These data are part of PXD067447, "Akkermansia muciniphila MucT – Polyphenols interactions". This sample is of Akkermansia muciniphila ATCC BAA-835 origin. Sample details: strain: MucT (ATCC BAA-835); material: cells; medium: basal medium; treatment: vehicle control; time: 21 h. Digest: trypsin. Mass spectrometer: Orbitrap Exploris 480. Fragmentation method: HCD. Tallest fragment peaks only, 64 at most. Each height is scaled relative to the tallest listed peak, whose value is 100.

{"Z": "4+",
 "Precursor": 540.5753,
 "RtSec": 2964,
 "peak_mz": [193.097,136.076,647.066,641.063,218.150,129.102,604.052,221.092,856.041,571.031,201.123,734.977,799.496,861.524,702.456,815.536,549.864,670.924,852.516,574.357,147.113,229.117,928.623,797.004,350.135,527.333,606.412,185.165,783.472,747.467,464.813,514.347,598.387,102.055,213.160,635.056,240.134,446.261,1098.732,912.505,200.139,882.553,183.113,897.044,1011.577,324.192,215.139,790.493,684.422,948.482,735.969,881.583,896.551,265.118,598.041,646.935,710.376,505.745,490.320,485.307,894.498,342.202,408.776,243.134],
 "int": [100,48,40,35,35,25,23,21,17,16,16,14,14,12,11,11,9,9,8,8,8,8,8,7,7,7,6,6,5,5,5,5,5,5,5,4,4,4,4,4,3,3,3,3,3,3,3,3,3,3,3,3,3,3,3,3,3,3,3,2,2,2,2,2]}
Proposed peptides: {"GYEVLEKELAVLLKKIDAK": "50%", "GYEVLEKELAVLLKKLDAK": "50%"}
Measured neutral mass: 2158.272 Da
Peak identities for the leading candidate:
ion	m/z
a2	193.097
Y immonium	136.076
y17^3	647.066
y2	218.150
y1-18	129.102
y16^3	604.052
b2	221.092
y15^2	856.041
y15^3	571.031
y2-17	201.123
y13^2	734.977
y14^2	799.496
y6	702.456
y7	815.536
y10^2	549.864
y12^2	670.924
y5	574.357
y1	147.113
internal-EV	229.117
y8	928.623
b3	350.135
y11^2	606.412
internal-VL-28	185.165
y8^2	464.813
y9^2	514.347
E immonium	102.055
internal-VL	213.160
y4	446.261
y10	1098.732
y2-18	200.139
internal-EVL-18	324.192
internal-LE-28	215.139
y14-18^2	790.493
y13^3	490.320
internal-KKID	485.307
internal-EVL	342.202
internal-LE	243.134